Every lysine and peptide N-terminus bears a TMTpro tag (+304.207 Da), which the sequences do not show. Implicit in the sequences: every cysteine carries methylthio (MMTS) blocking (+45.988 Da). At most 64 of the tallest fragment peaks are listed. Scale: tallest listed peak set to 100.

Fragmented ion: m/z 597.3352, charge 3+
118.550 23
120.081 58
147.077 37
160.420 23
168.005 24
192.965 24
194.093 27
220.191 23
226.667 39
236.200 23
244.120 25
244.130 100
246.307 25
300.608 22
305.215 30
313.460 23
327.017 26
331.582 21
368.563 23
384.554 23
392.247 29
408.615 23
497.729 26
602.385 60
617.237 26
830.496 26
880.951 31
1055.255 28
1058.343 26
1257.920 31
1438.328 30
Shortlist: {"SPLLDQVQTFLPQ": "good"}
Modifications: only the fixed ones | Molecular formula: C76[13C]7H133N17[15N]2O24 | Monoisotopic mass: 1788.9946 Da | Share of listed intensity explained: 36% | Taxon: Homo sapiens | Precursor neutral mass: 1788.984 Da | Termini: one end was not made by the enzyme | Order taken from the database: P2-L3, L4-D5, Q6-L11
Peak identities: 244.130 y2, 602.385 b3, 120.081 F immonium, 147.077 y1, 305.215 whole tag, 392.247 b1, 830.496 b5

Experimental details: The sample material stems from Homo sapiens. Sample details: strain: LNCaP; material: nuclear lysate. Cleaved with trypsin. The mass spectrometer used was Orbitrap Exploris 480, with HCD as the fragmentation method.